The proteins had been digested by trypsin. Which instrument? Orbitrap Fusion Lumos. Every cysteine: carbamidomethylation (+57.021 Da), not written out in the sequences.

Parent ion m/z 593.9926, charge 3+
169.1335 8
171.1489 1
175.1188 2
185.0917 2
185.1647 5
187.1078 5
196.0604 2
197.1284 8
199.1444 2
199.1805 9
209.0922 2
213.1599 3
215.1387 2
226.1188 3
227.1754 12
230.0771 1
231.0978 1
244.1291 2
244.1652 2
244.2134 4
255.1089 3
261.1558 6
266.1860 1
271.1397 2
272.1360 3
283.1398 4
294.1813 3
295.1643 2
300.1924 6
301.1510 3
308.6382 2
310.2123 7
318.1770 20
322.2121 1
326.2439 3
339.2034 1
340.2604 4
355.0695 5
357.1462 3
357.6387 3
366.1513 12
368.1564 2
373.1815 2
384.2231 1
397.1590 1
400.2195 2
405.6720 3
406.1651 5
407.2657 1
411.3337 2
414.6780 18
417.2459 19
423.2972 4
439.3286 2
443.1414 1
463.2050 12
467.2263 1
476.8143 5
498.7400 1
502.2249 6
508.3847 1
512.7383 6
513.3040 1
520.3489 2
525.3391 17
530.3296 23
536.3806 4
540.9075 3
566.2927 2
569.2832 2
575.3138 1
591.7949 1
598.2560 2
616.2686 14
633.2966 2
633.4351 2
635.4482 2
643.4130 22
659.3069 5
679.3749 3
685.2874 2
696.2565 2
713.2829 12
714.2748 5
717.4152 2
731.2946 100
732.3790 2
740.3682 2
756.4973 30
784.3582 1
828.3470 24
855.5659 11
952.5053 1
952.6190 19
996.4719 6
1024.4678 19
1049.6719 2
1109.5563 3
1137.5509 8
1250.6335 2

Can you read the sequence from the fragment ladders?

The precursor ion (m/z 593.9926, charge 3+) has a neutral mass of 1778.956 Da.

The y-ion series, read from the C-terminus, with a start of 19.018 (water plus a proton):
y2 261.1558: +242.1380 = a gap that could be E + L/I, or K + N
y3 318.1770: +57.0212 = G
y4 417.2459: +99.0689 = V
y5 530.3296: +113.0837 = L/I
y6 643.4130: +113.0834 = L/I
y7 756.4973: +113.0843 = L/I
y8 855.5659: +99.0686 = V
y9 952.6190: +97.0531 = P
y10 1049.6719: +97.0529 = P
Delta (MH+ - last y): 730.29 = unidentified residues

b series (read from the N-terminus; start 1.007, a proton):
b2 272.1360: +271.1287 = a gap that could be D + R
b3 373.1815: +101.0455 = T
b4 502.2249: +129.0434 = E
b5 616.2686: +114.0437 = N
b6 731.2946: +115.0260 = D
b7 828.3470: +97.0524 = P
b9 1024.4678: +196.1208 = a gap that could be P + V
b10 1137.5509: +113.0831 = L/I
b11 1250.6335: +113.0826 = L/I

These singly charged ions give only part of the sequence: <271.1287>TENDPPVLLLVG<242.1380>. Leu and Ile weigh the same, so both are written L.

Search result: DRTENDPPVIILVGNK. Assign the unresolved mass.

DR weighs 271.128, for the gap of 271.1287.
NK weighs 242.138, for the gap of 242.1380.
The peptide's calculated mass is 1778.953 Da.

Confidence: 0.99
Fragment ions: 731.2946 is b6, 756.4973 is y7, 828.3470 is b7, 530.3296 is y5, 643.4130 is y6, 318.1770 is y3, 417.2459 is y4, 952.6190 is y9, 1024.4678 is b9, 414.6780 is b7++, 525.3391 is y10++, 616.2686 is b5, 227.1754 is int. II, 463.2050 is b8++, 713.2829 is b6-H2O, 366.1513 is b6++, 855.5659 is y8, 199.1805 is int. II-CO, 169.1335 is int. PV-CO, 1137.5509 is b10, 197.1284 is int. PV, 310.2123 is int. PVI, 261.1558 is y2, 502.2249 is b4, 512.7383 is b9++, 996.4719 is a9, 185.1647 is int. VI-CO, 714.2748 is b6-NH3, 406.1651 is b7-NH3++, 476.8143 is y9++, 340.2604 is int. IIL, 536.3806 is int. PVIIL, 423.2972 is int. PVII, 357.6387 is b6-NH3++, 357.1462 is b6-H2O++, 294.1813 is int. PPV, 326.2439 is int. VII, 301.1510 is y3-NH3, 272.1360 is b2, 213.1599 is int. VI, 255.1089 is b2-NH3, 405.6720 is b7-H2O++, 1109.5563 is a10, 308.6382 is b5++, 439.3286 is int. VIIL, 244.1291 is y2-NH3, 1049.6719 is y10, 635.4482 is int. PVIILV, 598.2560 is b5-H2O, 1250.6335 is b11, 400.2195 is y4-NH3, 520.3489 is int. PPVII, 373.1815 is b3, 569.2832 is b10++, 633.4351 is int. PPVIIL, 271.1397 is int. VGN, 231.0978 is int. TE, 407.2657 is int. PPVI, 513.3040 is y5-NH3, 322.2121 is y6++, 384.2231 is int. LVGN, 230.0771 is int. ND